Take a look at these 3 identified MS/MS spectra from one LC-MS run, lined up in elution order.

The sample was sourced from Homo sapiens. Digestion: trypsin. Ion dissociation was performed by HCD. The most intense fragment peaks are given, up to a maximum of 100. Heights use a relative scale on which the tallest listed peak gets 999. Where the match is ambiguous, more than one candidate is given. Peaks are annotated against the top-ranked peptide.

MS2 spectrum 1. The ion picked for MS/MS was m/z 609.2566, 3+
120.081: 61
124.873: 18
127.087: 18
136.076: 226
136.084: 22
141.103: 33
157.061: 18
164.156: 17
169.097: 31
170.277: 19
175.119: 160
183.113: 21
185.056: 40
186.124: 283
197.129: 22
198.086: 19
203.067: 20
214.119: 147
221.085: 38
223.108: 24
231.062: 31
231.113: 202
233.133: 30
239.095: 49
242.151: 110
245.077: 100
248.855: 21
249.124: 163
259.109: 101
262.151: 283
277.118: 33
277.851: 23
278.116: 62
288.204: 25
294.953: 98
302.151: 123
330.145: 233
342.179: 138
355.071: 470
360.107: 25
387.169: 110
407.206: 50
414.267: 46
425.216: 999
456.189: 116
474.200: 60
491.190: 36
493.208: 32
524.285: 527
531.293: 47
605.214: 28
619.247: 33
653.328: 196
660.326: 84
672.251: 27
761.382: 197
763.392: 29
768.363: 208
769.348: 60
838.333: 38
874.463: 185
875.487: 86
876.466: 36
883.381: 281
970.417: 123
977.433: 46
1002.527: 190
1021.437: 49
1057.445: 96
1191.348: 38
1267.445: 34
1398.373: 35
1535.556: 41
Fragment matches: 425.216 [y3], 524.285 [y4], 262.151 [y2], 883.381 [y7], 330.145 [b3-H2O], 136.076 [immonium Y], 768.363 [y6], 653.328 [y5], 249.124 [a2], 175.119 [y1], 970.417 [y8], 387.169 [b4-H2O], 259.109 [b2-H2O], 245.077 [internal-DE], 1057.445 [y9], 278.116 [internal-YN], 120.081 [immonium F], 474.200 [b5-H2O], 407.206 [y3-H2O], 185.056 [internal-SD-H2O], 838.333 [b8-H2O], 277.118 [b2], 231.062 [internal-DD], 360.107 [internal-DDE], 203.067 [internal-SD]
Proposed peptide: EFAGSYNSSDDEVYSR - very high
Mods: none
Molecular formula: C77H108N20O32
Calculated mass: 1824.7439 Da
Cleavages seen: 10 of 15
From protein: TBC1 domain family member 9 (TBC1D9, Q6ZT07)
Neutral mass: 1824.748 Da

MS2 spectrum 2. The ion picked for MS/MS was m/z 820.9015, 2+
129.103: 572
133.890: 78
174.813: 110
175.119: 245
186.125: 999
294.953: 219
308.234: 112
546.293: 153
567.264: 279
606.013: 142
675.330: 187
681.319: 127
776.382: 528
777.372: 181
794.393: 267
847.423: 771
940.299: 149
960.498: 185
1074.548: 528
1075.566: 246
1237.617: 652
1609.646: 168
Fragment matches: 186.125 [internal-GK], 847.423 [y7], 1237.617 [y10], 776.382 [y6], 1074.548 [y9], 567.264 [b5], 794.393 [b7], 175.119 [y1], 675.330 [y5], 960.498 [y8], 777.372 [y13++], 546.293 [y4], 681.319 [b6]
Proposed peptide: SMGKYNLATEEIER - very high
Mods: none
Molecular formula: C69H113N19O25S
Calculated mass: 1639.7876 Da
Cleavages seen: 9 of 13
From protein: TBC1 domain family member 9 (TBC1D9, Q6ZT07)
Neutral mass: 1639.788 Da

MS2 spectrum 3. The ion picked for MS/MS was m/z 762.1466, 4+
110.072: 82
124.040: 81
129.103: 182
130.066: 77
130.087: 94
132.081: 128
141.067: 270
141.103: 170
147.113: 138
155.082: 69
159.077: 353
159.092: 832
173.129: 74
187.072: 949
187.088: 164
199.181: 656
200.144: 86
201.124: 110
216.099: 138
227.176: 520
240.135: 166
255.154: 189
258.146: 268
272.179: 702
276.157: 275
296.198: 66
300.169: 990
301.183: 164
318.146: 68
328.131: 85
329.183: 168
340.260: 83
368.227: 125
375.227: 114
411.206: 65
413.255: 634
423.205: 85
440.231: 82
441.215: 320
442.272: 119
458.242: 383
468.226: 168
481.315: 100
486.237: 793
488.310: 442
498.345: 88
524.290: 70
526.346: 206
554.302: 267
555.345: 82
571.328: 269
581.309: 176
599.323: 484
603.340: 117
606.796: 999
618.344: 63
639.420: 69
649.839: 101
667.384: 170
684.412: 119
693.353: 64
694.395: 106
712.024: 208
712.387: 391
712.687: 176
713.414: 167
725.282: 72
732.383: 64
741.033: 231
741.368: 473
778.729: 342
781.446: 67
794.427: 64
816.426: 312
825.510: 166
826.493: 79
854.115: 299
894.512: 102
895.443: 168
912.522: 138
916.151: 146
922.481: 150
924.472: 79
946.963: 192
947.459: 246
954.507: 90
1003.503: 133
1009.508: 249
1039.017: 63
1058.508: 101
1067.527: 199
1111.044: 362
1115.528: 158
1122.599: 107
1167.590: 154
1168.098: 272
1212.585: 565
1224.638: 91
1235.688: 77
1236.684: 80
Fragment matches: 606.796 [y10++], 300.169 [internal-LW], 187.072 [b2], 159.092 [immonium W], 486.237 [b4], 272.179 [internal-LW-CO], 199.181 [internal-LL-CO], 413.255 [internal-LWL], 1212.585 [y10], 227.176 [internal-LL], 599.323 [b5], 741.368 [y20+++ 13C], 488.310 [y4], 458.242 [a4], 1111.044 [y20++], 159.077 [a2], 778.729 [y21+++], 816.426 [y22+++], 854.115 [y23+++], 276.157 [y2], 1168.098 [y21++ 13C], 571.328 [a5], 258.146 [y2-H2O], 947.459 [y16++ 13C], 741.033 [y20+++], 712.024 [y19+++], 1067.527 [y19++], 946.963 [y16++], 129.103 [y1-H2O], 581.309 [b5-H2O], 895.443 [y7], 329.183 [internal-EKA], 468.226 [b4-H2O], 1115.528 [y9], 1167.590 [y21++], 916.151 [y24+++], 147.113 [y1], 912.522 [b8], 216.099 [internal-SGA], 1003.503 [y17++], 603.340 [y5], 375.227 [y3], 201.124 [internal-LS], 694.395 [b6-H2O], 894.512 [b8-H2O], 1058.508 [y8], 130.087 [y1-NH3], 340.260 [internal-LLL], 110.072 [immonium H], 173.129 [internal-LS-CO], 725.282 [internal-PGYYED], 155.082 [internal-PG], 318.146 [internal-PGY], 732.383 [y6], 1039.017 [y18++]
Proposed peptide: GELWLLLSGAINEKATHPGYYEDLVEK - very high
Mods: none
Molecular formula: C140H213N33O43
Calculated mass: 3044.5495 Da
Cleavages seen: 20 of 26
From protein: TBC1 domain family member 9 (TBC1D9, Q6ZT07)
Neutral mass: 3044.557 Da